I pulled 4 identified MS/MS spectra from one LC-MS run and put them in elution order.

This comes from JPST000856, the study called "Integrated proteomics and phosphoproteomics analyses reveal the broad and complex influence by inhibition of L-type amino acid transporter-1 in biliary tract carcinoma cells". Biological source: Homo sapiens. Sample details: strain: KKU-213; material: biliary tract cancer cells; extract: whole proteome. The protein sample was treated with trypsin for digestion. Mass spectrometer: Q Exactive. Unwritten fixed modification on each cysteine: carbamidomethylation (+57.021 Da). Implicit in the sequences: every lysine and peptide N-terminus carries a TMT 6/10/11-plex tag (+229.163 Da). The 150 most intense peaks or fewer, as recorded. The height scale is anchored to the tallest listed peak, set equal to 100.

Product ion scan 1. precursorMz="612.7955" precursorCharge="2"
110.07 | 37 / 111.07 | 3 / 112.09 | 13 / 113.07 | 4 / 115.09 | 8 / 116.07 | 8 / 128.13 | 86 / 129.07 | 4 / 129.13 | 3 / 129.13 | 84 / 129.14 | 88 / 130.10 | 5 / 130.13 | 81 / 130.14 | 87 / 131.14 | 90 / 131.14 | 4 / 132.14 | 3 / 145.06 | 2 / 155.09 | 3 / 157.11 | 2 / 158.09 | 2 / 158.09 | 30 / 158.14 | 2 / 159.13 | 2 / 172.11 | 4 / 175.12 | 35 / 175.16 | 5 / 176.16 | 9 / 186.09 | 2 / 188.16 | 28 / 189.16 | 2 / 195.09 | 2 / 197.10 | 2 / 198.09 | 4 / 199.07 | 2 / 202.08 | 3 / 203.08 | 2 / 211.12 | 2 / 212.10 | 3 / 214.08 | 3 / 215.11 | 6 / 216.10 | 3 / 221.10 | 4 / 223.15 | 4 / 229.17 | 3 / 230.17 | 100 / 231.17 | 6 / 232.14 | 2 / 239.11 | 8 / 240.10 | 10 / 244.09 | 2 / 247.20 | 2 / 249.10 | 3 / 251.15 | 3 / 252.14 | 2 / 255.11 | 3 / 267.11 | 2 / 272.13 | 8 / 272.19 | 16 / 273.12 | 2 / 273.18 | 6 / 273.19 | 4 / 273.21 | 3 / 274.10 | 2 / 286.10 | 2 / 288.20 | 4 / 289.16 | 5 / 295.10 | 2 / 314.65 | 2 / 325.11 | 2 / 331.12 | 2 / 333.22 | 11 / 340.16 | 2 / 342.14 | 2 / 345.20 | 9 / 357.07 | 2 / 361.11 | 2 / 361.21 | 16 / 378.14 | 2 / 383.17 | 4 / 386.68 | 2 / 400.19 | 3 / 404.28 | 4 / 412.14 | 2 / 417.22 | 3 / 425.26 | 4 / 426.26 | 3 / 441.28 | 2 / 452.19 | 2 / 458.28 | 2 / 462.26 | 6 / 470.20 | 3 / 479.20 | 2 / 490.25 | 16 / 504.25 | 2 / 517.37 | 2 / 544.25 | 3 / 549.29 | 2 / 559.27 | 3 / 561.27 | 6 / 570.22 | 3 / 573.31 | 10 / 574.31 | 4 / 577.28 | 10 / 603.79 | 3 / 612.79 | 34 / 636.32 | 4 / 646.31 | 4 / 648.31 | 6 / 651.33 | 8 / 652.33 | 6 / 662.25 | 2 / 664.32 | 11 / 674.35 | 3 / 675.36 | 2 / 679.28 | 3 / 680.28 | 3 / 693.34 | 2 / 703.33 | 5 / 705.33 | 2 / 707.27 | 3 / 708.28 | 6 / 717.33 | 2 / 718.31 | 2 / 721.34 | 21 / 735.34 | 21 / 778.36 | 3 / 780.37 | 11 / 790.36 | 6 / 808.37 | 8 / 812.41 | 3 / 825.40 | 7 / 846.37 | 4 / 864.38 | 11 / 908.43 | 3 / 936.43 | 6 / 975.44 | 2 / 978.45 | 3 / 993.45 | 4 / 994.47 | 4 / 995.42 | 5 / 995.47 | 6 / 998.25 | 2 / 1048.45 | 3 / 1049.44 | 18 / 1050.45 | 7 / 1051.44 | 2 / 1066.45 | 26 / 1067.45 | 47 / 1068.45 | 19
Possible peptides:
1) MESSGSQGGR | high, 99%
Mods: only the fixed ones
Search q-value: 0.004
Organism: Homo sapiens
Peptide ends: one end was not made by the enzyme
Order not fixed by the main ion series: none
Labelled peaks: 112.09: imm R-NH3, 128.13: tag reporter, 129.13: tag reporter, 129.13: tag reporter, 129.14: tag reporter, 130.13: tag reporter, 130.14: tag reporter, 131.14: tag reporter, 131.14: tag reporter, 132.14: tag reporter 13C, 157.11: y1-H2O, 158.09: y1-NH3, 175.12: y1, 215.11: y2-NH3, 230.17: tag ion, 231.17: tag ion 13C, 232.14: y2, 255.11: int GSQ-H2O, 272.13: y3-NH3, 273.12: int GSQ, 289.16: y3, 333.22: a1, 361.21: b1, 400.19: y4-NH3, 417.22: y4, 462.26: a2, 490.25: b2, 504.25: y5, 544.25: y6-NH3, 549.29: a3, 559.27: b3-H2O, 561.27: y6, 577.28: b3, 603.79: precursor-H2O²⁺, 612.79: precursor²⁺, 636.32: a4, 646.31: b4-H2O, 648.31: y7, 664.32: b4, 693.34: a5, 703.33: b5-H2O, 717.33: y8-H2O, 718.31: y8-NH3, 721.34: b5, 735.34: y8, 780.37: a6, 790.36: b6-H2O, 808.37: b6, 846.37: y9-H2O, 864.38: y9, 908.43: a7, 936.43: b7, 975.44: b8-H2O, 993.45: b8

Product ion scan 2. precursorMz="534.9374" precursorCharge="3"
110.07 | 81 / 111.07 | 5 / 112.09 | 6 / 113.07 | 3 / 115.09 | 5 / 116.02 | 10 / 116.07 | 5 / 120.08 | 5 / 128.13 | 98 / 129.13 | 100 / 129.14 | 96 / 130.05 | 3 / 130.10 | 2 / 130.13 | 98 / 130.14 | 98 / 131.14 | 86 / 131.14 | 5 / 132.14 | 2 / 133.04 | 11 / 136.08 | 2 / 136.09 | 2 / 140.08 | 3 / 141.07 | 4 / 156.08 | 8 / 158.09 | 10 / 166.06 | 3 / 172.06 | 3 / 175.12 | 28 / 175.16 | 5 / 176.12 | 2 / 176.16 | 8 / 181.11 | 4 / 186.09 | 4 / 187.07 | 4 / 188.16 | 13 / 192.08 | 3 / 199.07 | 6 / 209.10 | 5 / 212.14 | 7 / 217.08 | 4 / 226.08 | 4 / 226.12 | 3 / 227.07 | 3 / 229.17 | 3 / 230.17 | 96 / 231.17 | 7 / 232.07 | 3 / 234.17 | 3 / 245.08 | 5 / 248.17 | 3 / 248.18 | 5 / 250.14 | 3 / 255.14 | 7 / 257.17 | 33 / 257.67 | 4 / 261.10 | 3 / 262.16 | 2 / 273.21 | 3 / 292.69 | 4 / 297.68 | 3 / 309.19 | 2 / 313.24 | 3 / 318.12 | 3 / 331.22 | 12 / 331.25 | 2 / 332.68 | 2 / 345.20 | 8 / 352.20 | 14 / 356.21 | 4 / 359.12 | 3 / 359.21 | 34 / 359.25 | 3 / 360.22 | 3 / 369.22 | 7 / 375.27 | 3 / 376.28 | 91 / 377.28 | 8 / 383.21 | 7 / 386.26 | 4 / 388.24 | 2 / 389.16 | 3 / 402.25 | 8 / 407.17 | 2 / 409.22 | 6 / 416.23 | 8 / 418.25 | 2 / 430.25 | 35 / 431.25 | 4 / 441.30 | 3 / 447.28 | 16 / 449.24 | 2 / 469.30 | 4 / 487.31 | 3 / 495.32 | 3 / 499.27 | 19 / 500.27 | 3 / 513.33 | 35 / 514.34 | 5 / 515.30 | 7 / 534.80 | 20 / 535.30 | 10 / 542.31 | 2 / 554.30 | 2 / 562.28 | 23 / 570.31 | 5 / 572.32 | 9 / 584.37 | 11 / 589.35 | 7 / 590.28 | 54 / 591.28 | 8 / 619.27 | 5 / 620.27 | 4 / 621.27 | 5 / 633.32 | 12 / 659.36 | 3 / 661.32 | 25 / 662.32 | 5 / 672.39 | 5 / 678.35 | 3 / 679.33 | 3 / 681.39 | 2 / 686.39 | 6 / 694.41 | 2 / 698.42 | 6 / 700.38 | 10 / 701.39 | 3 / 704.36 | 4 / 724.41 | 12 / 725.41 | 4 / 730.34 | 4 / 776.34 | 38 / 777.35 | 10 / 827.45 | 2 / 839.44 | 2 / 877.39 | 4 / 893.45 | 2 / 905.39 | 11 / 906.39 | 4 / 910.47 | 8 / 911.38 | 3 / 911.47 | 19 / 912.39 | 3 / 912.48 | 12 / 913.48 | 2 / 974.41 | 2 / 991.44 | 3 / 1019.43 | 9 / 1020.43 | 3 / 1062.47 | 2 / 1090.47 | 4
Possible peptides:
1) EACAN(+0.98)ENAHK | high, 99%
Mods: deamidation on N5
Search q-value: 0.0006
Organism: Homo sapiens
Order not fixed by the main ion series: none
Labelled peaks: 110.07: imm H, 111.07: imm H 13C, 128.13: tag reporter, 129.13: tag reporter, 129.14: tag reporter, 130.13: tag reporter, 130.14: tag reporter, 131.14: tag reporter, 131.14: tag reporter, 132.14: tag reporter 13C, 133.04: imm C(cam), 158.09: int NA-CO, 181.11: int AH-CO, 186.09: int NA, 187.07: int AN(+0.98), 209.10: int AH, 217.08: int N(+0.98)E-CO, 227.07: int N(+0.98)E-H2O, 230.17: tag ion, 231.17: tag ion 13C, 232.07: int AC, 245.08: int N(+0.98)E, 257.17: y2²⁺, 257.67: y2²⁺ 13C, 292.69: y3²⁺, 331.22: a1, 359.12: int N(+0.98)EN, 359.21: b1, 359.25: y1-NH3, 360.22: b1 13C, 376.28: y1, 377.28: y1 13C, 402.25: a2, 430.25: b2, 431.25: b2 13C, 495.32: y2-H2O, 513.33: y2, 514.34: y2 13C, 562.28: a3, 584.37: y3, 590.28: b3, 591.28: b3 13C, 633.32: a4, 661.32: b4, 662.32: b4 13C, 681.39: y4-NH3, 698.42: y4, 776.34: b5, 777.35: b5 13C, 827.45: y5, 877.39: a6, 905.39: b6, 906.39: b6 13C, 991.44: a7, 1019.43: b7, 1020.43: b7 13C, 1062.47: a8, 1090.47: b8

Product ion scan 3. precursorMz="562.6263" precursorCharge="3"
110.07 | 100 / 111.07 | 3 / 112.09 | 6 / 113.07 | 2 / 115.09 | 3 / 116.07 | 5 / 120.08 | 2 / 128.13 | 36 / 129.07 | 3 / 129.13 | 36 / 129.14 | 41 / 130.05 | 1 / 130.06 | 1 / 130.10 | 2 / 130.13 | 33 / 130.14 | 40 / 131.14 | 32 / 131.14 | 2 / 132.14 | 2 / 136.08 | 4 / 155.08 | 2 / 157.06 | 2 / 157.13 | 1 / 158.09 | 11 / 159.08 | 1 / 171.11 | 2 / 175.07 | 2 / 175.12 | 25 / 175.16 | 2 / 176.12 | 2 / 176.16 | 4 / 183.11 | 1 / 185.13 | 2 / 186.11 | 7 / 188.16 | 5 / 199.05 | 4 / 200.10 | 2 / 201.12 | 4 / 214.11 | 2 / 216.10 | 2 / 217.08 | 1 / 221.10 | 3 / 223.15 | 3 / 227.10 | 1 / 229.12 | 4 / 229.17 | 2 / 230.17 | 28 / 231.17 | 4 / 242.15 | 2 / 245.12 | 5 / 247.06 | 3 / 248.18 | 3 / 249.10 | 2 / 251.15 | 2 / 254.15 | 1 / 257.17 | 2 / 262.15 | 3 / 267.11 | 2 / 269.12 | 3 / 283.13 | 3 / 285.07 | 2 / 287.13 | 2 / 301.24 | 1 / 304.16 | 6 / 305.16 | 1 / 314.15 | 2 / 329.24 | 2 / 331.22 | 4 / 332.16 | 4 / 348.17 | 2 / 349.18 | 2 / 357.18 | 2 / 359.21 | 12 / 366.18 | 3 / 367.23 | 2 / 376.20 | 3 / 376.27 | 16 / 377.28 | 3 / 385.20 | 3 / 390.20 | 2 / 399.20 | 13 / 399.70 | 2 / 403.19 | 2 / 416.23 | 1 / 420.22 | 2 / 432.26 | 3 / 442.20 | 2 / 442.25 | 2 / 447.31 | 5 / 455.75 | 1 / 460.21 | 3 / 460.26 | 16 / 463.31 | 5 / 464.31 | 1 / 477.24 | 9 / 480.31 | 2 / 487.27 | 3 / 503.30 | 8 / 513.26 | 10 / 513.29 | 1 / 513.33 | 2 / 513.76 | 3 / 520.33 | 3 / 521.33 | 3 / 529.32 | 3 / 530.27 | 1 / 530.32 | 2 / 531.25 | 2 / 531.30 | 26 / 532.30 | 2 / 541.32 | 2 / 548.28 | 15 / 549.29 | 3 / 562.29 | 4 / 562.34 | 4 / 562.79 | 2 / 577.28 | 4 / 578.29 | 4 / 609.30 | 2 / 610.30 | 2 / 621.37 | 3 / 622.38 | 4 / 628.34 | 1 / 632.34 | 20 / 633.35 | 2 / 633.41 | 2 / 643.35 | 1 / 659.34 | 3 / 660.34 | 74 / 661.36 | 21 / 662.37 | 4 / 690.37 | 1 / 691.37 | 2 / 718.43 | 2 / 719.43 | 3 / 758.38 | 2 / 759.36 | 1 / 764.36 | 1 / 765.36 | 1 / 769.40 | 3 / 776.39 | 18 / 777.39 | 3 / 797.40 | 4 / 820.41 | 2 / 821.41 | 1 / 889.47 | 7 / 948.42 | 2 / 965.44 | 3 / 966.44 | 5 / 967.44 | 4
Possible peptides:
1) ETAEHLDLAGASSR | high, 99%
Mods: only the fixed ones
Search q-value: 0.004
Organism: Homo sapiens
Order not fixed by the main ion series: none
Labelled peaks: 110.07: imm H, 111.07: imm H 13C, 112.09: imm R-NH3, 128.13: tag reporter, 129.07: int AG, 129.13: tag reporter, 129.14: tag reporter, 130.13: tag reporter, 130.14: tag reporter, 131.14: tag reporter, 131.14: tag reporter, 132.14: tag reporter 13C, 157.06: int SS-H2O, 157.13: int LA-CO, 158.09: y1-NH3, 159.08: int AS, 175.07: int SS, 175.12: y1, 176.12: y1 13C, 185.13: int LA, 200.10: int AGA, 201.12: int LD-CO, 216.10: int GAS, 223.15: int HL-CO, 229.12: int LD, 230.17: tag ion, 231.17: tag ion 13C, 242.15: int LAG, 245.12: y2-NH3, 249.10: int EH-H2O, 251.15: int HL, 262.15: y2, 267.11: int EH, 287.13: int AGAS, 331.22: a1, 332.16: y3-NH3, 349.18: y3, 357.18: int DLAG, 359.21: b1, 366.18: int HLD, 390.20: b5-H2O²⁺, 399.20: b5²⁺, 399.70: b5²⁺ 13C, 403.19: y4-NH3, 420.22: y4, 432.26: a2, 442.25: b2-H2O, 455.75: b6²⁺, 460.21: y5-NH3, 460.26: b2, 477.24: y5, 503.30: a3, 513.26: b7²⁺, 513.29: b3-H2O, 513.76: b7²⁺ 13C, 530.27: y6-H2O, 531.25: y6-NH3, 531.30: b3, 532.30: b3 13C, 548.28: y6, 549.29: y6 13C, 578.29: y11²⁺, 632.34: a4, 633.35: a4 13C, 643.35: y7-H2O, 660.34: b4, 661.36: y7, 662.37: y7 13C, 758.38: y8-H2O, 759.36: y8-NH3, 769.40: a5, 776.39: y8, 777.39: y8 13C, 797.40: b5, 889.47: y9

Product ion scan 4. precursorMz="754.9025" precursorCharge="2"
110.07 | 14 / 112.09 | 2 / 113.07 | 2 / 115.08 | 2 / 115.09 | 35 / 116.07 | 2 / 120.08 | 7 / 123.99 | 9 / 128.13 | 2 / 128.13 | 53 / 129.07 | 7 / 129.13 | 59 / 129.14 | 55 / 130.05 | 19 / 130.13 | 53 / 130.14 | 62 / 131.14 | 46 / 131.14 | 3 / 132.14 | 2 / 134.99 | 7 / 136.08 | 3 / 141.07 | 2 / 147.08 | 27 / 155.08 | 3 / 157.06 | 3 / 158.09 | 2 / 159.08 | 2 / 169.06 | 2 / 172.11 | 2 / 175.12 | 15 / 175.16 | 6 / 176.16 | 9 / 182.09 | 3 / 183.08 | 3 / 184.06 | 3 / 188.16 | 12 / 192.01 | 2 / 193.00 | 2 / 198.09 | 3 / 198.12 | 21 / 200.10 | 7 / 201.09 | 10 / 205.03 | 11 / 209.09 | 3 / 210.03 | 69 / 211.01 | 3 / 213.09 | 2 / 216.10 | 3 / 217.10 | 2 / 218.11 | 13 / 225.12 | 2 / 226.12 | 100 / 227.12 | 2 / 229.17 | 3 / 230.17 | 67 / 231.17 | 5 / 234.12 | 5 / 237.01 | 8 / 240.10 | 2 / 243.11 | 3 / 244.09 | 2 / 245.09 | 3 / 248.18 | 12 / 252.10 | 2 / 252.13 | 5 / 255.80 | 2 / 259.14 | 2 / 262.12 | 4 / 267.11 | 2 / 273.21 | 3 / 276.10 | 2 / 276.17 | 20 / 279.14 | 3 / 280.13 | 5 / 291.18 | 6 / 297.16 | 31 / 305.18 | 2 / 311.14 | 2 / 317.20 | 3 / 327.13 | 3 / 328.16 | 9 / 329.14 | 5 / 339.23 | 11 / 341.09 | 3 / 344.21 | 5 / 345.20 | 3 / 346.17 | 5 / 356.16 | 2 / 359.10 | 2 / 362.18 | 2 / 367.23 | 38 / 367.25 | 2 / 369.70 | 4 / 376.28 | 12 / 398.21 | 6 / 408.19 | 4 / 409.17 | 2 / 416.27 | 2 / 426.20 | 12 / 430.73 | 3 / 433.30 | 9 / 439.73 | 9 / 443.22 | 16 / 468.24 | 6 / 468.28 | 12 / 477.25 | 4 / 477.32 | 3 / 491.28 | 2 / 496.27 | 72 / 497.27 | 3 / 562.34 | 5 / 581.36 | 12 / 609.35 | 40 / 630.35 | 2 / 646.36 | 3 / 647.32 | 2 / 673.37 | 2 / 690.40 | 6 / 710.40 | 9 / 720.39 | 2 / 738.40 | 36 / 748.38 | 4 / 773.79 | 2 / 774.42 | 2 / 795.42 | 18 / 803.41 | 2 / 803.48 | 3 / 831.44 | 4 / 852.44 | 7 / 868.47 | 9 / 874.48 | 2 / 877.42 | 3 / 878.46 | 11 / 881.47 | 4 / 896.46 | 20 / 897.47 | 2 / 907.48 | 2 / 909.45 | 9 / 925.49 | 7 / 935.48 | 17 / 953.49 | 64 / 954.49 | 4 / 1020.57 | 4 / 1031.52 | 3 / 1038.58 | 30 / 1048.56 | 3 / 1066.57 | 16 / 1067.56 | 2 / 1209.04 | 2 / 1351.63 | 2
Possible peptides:
1) HEIEGTGLPQAQ | high, 99%
Mods: only the fixed ones
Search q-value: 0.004
Organism: Homo sapiens
Peptide ends: one end was not made by the enzyme
Order not fixed by the main ion series: none
Labelled peaks: 110.07: imm H, 128.13: tag reporter, 128.13: tag reporter, 129.07: y1-H2O, 129.13: tag reporter, 129.14: tag reporter, 130.13: tag reporter, 130.14: tag reporter, 131.14: tag reporter, 131.14: tag reporter, 132.14: tag reporter 13C, 141.07: int GT-H2O, 147.08: y1, 159.08: int GT, 198.09: int GTG-H2O, 198.12: int PQ-CO, 200.10: y2-H2O, 201.09: y2-NH3, 216.10: int GTG, 218.11: y2, 226.12: int PQ, 227.12: int PQ 13C, 230.17: tag ion, 231.17: tag ion 13C, 297.16: int PQA, 328.16: y3-H2O, 329.14: y3-NH3, 339.23: a1, 346.17: y3, 367.23: b1, 426.20: y4-NH3, 439.73: b6-H2O²⁺, 443.22: y4, 468.24: b7-H2O²⁺, 468.28: a2, 477.25: b7²⁺, 496.27: b2, 497.27: b2 13C, 581.36: a3, 609.35: b3, 710.40: a4, 720.39: b4-H2O, 738.40: b4, 795.42: b5, 868.47: a6, 878.46: b6-H2O, 896.46: b6, 897.47: b6 13C, 925.49: a7, 935.48: b7-H2O, 953.49: b7, 954.49: b7 13C, 1038.58: a8, 1048.56: b8-H2O, 1066.57: b8